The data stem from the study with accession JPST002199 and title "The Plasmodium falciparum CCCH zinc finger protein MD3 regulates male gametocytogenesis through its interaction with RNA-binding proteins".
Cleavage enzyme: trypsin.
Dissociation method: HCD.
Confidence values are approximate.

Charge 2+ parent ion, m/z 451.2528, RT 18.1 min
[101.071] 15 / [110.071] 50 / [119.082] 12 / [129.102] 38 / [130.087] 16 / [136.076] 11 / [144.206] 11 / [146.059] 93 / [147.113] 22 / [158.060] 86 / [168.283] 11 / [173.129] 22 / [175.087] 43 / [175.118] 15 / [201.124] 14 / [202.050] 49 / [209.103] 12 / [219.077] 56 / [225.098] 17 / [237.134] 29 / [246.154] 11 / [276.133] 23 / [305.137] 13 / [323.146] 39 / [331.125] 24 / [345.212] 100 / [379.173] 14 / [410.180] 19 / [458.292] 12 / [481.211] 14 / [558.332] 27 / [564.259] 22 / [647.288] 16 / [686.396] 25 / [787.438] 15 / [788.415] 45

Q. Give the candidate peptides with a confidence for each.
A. ISQDIPTK
Certainty: near certain

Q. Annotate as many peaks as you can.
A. 101.071 (immonium Q) | 129.102 (y1-H2O) | 130.087 (y1-NH3) | 147.113 (y1) | 173.129 (a2) | 201.124 (b2) | 331.125 (SQD internal) | 345.212 (y3) | 458.292 (y4) | 788.415 (y7)

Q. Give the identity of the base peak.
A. m/z 345.212 corresponds to y3, i.e. the last 3 residues (PTK), charge 1+.

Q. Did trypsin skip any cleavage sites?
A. No site was missed.

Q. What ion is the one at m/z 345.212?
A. m/z 345.212 is assigned as y3, that is, the last 3 residues (PTK), charge 1+.